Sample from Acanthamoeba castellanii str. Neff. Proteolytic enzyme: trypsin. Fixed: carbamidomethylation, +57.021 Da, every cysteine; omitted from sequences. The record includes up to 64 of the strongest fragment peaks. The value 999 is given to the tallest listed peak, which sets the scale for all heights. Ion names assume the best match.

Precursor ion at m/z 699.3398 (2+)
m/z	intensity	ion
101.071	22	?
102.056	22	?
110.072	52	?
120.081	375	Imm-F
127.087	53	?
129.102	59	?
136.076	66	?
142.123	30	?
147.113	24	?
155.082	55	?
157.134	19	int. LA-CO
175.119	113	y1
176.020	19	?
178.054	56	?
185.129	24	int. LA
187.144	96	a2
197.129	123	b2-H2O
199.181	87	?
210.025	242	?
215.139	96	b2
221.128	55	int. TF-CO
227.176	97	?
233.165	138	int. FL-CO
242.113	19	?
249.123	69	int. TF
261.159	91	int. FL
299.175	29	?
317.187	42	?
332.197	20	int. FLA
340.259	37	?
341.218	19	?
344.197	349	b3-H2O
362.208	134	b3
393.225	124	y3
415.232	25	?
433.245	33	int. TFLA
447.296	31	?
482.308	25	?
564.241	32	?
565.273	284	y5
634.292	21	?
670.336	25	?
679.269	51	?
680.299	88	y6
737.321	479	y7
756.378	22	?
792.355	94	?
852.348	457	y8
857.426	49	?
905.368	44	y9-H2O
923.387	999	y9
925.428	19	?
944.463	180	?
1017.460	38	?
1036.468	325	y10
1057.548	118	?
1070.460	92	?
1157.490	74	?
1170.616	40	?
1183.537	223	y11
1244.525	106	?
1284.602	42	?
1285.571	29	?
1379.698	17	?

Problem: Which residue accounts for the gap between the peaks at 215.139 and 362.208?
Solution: The peaks are 147.069 apart, matching phenylalanine (F) with residue mass 147.068.

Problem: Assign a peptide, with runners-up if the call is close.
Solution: ITFLADGN(+0.98)GDFAR 0.99

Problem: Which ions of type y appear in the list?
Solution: y1, y3, y5, y6, y7, y8, y9, y10 and y11.

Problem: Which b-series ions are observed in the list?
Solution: b2 and b3.

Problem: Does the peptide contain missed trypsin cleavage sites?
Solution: None were missed.